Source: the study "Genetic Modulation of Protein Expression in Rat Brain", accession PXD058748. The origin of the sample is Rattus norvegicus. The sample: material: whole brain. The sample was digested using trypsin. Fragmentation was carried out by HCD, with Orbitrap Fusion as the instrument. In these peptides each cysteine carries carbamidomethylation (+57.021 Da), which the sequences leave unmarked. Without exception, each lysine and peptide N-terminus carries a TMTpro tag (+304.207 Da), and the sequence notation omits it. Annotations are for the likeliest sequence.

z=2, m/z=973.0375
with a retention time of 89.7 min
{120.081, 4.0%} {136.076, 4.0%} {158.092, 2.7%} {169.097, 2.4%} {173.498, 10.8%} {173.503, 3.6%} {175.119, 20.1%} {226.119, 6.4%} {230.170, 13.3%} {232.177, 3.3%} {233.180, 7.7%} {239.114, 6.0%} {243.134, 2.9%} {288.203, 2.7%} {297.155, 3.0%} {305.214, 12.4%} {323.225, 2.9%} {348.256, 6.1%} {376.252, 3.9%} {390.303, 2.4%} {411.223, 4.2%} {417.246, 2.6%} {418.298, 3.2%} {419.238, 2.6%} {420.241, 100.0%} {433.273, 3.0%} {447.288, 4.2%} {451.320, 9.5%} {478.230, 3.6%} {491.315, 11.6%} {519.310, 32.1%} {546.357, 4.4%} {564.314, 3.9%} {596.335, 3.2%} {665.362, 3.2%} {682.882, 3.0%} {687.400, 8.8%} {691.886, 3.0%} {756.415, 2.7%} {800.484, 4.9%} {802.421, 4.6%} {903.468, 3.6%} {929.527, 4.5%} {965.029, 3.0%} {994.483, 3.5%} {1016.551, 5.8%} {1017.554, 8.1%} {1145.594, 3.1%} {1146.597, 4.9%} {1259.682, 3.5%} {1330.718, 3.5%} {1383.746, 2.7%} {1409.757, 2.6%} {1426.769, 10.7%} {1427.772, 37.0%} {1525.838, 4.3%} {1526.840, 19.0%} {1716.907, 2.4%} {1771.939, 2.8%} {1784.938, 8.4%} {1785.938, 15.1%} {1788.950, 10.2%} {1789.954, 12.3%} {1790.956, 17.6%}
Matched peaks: 175.119 = y1 +R, 417.246 = y3 +LE, 564.314 = y4 +F, 665.362 = y5 +T, 802.421 = y6 +H, 903.468 = y7 +T, 1016.551 = y8 +I, 1145.594 = y9 +E, 1426.769 = y12 +PAI, 1525.838 = y13 +V, 420.241 = b1 +D, 519.310 = b2 +V, 687.400 = b4 +PA, 800.484 = b5 +I, 929.527 = b6 +E, 158.092 = y1-NH3, 491.315 = a2, 169.097 = internal PA, 239.114 = internal TH, 243.134 = internal IE, 411.223 = internal PAIE, 120.081 = imm. F, 305.214 = cleaved tag
Interpretation: DVPAIEITHTFLER, almost certain, 99%
Modified residues: only the fixed ones | Chemical formula: C82[13C]7H142N20[15N]2O26 | Calculated mass: 1944.0641 Da | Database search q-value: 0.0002 | Residues the ladder does not order: P3-A4, L12-E13